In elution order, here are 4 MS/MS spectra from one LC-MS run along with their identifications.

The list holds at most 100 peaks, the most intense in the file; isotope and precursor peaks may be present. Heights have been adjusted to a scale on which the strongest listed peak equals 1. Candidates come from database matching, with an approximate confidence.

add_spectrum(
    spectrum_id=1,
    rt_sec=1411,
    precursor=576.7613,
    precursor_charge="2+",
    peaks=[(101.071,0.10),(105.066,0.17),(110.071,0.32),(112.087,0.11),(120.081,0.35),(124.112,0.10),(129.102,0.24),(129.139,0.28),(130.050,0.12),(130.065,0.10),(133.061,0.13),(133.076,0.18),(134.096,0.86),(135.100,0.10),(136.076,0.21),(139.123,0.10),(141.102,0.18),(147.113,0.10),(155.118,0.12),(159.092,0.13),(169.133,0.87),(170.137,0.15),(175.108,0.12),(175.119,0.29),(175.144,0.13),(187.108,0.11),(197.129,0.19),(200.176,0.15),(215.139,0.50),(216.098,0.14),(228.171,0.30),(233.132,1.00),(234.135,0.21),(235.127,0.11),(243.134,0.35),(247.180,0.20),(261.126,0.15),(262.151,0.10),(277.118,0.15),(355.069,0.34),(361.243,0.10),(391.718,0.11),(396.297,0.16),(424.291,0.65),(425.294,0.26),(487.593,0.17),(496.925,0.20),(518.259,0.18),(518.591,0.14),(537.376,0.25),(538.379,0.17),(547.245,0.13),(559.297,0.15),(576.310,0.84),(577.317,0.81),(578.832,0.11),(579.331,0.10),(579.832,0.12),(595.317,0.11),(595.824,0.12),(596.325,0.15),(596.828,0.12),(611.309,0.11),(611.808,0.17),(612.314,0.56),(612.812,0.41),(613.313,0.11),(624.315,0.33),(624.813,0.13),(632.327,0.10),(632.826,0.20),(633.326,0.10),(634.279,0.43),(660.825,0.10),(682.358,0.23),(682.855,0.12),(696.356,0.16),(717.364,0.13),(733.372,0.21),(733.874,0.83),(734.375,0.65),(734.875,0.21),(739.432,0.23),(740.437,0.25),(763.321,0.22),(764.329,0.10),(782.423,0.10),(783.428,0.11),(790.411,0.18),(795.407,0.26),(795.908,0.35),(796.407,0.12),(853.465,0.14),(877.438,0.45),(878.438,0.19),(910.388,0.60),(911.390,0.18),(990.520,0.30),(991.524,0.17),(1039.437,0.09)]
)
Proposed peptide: LEFESGEEGR
Confidence: probable
Formula: C48H73N13O20
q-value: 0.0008
Measured neutral mass: 1151.508 Da
Peak labels: 910.388 y(8), 215.139 a(2), 634.279 y(6), 120.081 immonium F, 243.134 b(2), 175.119 y(1), 763.321 y(7), 911.390 y(8)+i, 547.245 y(5), 112.087 immonium R-17, 764.329 y(7)+i, 1039.437 y(9)

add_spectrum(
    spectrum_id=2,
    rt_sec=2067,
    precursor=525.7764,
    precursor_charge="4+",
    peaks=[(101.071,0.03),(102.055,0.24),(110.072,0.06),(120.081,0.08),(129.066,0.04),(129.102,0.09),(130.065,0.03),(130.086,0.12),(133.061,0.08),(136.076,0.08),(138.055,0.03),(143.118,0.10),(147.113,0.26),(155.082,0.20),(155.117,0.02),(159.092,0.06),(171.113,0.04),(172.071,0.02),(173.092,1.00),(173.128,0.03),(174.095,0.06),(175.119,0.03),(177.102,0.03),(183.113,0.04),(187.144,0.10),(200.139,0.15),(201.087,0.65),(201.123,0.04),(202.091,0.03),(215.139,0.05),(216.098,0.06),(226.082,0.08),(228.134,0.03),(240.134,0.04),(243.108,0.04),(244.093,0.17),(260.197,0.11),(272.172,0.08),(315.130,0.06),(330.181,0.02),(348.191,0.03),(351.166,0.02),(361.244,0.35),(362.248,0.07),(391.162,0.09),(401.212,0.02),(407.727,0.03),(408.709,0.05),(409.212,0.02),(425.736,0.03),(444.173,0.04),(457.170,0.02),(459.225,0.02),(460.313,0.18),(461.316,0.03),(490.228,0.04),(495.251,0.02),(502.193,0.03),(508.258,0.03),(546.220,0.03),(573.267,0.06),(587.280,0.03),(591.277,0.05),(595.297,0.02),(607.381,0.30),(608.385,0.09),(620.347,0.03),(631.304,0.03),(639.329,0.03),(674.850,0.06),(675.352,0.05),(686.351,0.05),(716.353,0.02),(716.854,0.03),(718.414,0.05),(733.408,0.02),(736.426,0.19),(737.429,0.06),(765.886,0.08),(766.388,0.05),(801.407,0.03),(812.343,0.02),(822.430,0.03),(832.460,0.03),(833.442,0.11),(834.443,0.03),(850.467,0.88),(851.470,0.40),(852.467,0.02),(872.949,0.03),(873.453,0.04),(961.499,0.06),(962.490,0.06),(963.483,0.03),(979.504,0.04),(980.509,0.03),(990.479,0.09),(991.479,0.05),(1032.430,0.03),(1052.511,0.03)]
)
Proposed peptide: AGNITIVELHNHGLTEEPR
Confidence: probable
Formula: C90H146N28O30
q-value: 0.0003
Measured neutral mass: 2099.076 Da
Peak labels: 102.055 immonium E, 272.172 y(2), 765.886 y(13)^2, 226.082 b(3)-17, 110.072 immonium H, 766.388 y(13)^2+i, 243.108 b(3), 129.066 b(2), 873.453 y(15)^2+i, 872.949 y(15)^2, 801.407 y(7), 101.071 a(2), 175.119 y(1), 631.304 y(5), 822.430 y(14)^2, 1052.511 y(9), 716.854 y(12)^2+i, 716.353 y(12)^2, 401.212 y(3), 595.297 y(10)^2

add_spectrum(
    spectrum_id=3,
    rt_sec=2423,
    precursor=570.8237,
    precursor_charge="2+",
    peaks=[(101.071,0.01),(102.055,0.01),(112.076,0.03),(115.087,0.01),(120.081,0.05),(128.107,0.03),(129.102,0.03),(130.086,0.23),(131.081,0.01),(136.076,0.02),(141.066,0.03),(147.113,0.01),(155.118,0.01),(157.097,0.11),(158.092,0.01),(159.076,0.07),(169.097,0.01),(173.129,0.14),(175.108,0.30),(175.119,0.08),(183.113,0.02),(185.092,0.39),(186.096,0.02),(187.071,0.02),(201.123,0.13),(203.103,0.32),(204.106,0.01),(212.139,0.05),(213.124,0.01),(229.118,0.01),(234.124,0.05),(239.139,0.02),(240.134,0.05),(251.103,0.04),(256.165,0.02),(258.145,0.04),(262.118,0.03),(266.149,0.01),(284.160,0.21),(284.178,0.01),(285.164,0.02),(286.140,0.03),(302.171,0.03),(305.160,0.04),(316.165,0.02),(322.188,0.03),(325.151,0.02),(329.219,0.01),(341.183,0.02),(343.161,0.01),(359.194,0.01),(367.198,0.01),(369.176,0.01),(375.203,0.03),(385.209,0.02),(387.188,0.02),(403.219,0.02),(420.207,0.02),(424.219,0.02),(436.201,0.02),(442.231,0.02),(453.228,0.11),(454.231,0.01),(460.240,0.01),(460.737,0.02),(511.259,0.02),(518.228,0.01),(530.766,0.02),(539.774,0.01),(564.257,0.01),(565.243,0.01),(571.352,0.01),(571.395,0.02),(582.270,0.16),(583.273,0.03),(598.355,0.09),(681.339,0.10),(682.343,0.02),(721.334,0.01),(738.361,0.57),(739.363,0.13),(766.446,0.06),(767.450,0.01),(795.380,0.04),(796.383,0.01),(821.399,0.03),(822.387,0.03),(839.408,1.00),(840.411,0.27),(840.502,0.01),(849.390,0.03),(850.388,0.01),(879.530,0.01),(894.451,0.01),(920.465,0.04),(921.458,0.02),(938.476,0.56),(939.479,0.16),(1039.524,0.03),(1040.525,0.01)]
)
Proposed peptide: NFLPAPGPVTK
Confidence: probable
Formula: C54H85N13O14
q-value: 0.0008
Measured neutral mass: 1139.633 Da
Peak labels: 130.086 y(1)-17, 598.355 y(6), 766.446 y(8), 234.124 a(2), 120.081 immonium F, 262.118 b(2), 375.203 b(3), 129.102 y(1)-18, 879.530 y(9), 147.113 y(1), 329.219 y(3)-18, 767.450 y(8)+i

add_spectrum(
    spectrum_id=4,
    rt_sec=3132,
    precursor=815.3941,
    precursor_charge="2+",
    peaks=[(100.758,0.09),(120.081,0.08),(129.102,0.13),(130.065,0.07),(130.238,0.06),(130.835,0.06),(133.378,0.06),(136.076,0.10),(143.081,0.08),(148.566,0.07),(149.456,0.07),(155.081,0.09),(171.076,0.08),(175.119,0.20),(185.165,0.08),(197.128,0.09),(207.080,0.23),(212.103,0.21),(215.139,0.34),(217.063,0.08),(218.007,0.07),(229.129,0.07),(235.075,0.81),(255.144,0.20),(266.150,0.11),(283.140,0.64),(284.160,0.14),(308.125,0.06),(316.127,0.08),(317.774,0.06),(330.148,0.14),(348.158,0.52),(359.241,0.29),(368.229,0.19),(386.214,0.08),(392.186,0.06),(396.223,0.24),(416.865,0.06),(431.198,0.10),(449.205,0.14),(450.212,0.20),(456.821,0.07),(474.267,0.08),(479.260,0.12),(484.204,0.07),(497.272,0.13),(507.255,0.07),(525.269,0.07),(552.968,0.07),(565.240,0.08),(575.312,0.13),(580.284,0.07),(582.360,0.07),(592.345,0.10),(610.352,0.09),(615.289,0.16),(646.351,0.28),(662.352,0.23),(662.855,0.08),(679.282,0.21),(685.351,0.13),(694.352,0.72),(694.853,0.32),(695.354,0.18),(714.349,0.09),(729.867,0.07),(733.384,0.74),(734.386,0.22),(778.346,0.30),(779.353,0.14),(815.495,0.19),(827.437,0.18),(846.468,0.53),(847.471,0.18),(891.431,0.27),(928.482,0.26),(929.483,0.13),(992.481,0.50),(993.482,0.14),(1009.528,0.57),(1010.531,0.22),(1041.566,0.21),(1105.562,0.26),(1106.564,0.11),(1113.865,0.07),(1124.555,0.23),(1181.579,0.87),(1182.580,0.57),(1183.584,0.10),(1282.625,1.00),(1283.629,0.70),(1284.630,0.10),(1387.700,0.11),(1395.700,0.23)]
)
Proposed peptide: M[Oxidation]SLTGDYLSATDALR
Confidence: secure
Formula: C68H112N18O26S
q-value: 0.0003
Measured neutral mass: 1628.774 Da
Peak labels: 1282.625 y(12), 1181.579 y(11), 235.075 b(2), 733.384 y(7), 1283.629 y(12)+i, 1182.580 y(11)+i, 1009.528 y(9), 846.468 y(8), 348.158 b(3), 215.139 internal LT, 359.241 y(3), 646.351 y(6), 1124.555 y(10), 1395.700 y(13), 207.080 a(2), 734.386 y(7)+i, 1010.531 y(9)+i, 175.119 y(1), 847.471 y(8)+i, 449.205 b(4), 330.148 b(3)-18, 284.160 b(3)-64, 575.312 y(5), 1183.584 y(11)+2i, 136.076 immonium Y, 1284.630 y(12)+2i, 431.198 b(4)-18, 197.128 internal LT-18, 171.076 b(2)-64, 217.063 b(2)-18, 474.267 y(4)
Apparently also in the isolation window: ELPGGALTLVNDAGM[Oxidation]R (2+), giving 450.212 y(4), 525.269 b(6), 565.240 y(5), 679.282 y(6), 778.346 y(7), 891.431 y(8), 992.481 y(9), 1105.562 y(10), 1387.700 y(14)

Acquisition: Organisms in this study: Homo sapiens and Mycobacterium tuberculosis H37Rv. Recorded for this sample: material: exhaled breath condensate; extract: total protein, trypsin digest. Cleaved with trypsin. Mass spectrometer used: Q Exactive HF-X.